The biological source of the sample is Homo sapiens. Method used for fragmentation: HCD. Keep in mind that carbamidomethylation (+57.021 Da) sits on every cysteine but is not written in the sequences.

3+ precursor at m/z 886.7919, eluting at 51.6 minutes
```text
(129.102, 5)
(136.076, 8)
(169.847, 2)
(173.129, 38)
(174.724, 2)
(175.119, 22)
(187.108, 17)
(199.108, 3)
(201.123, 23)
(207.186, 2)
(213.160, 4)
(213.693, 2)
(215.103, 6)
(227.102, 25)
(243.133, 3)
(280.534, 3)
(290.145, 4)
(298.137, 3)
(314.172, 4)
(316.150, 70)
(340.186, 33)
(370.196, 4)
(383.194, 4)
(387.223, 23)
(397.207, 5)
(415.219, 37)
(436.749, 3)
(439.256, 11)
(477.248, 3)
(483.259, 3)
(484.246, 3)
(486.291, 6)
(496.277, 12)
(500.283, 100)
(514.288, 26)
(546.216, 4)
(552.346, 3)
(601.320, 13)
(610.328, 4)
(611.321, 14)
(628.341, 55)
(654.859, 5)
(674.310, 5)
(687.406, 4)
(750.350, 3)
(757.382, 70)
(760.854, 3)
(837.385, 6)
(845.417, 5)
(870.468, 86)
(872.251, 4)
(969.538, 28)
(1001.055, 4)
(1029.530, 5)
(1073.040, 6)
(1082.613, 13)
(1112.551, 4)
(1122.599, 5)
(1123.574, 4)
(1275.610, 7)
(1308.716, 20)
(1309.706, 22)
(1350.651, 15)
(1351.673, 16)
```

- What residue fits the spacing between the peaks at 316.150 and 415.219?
  Here the gap is 99.069, a match for valine (V) with its residue mass of 99.068.

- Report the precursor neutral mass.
  The neutral mass is 2657.354 Da, from (m/z − 1.00728) × 3.

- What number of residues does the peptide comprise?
  It contains 24 residues.

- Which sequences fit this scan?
  #1 SLDVVSGTDGQKYPELVLEQPLDR, 0.99

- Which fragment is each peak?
  500.283 (y4), 870.468 (y7), 316.150 (b3), 757.382 (y6), 628.341 (y5), 173.129 (a2), 415.219 (b4), 340.186 (internal-PEL), 969.538 (y8), 514.288 (b5), 227.102 (internal-PE), 201.123 (b2), 387.223 (a4), 175.119 (y1), 1308.716 (y11), 187.108 (internal-VS), 1350.651 (b13), 611.321 (y5-NH3), 1082.613 (y9), 601.320 (b6), 496.277 (b5-H2O), 439.256 (internal-PELV), 136.076 (imm. Y), 1073.040 (y19++), 486.291 (a5), 215.103 (internal-DV), 1029.530 (y18++), 845.417 (b16++), 654.859 (y11++), 397.207 (b4-H2O), 610.328 (y5-H2O), 314.172 (internal-DVV), 213.160 (internal-LV), 290.145 (y2), 483.259 (y4-NH3), 243.133 (internal-EL), 477.248 (internal-GQKY), 199.108 (internal-PE-CO), 298.137 (b3-H2O)

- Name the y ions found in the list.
  y1, y2, y4, y5, y6, y7, y8, y9, y11, y18 and y19.

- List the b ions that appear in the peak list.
  b2, b3, b4, b5, b6, b13 and b16.

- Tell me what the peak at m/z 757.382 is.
  The annotation at m/z 757.382 is y6, which stands for the last 6 residues (EQPLDR), charge 1+.

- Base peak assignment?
  That peak, m/z 500.283, is y4: the last 4 residues (PLDR), charge 1+.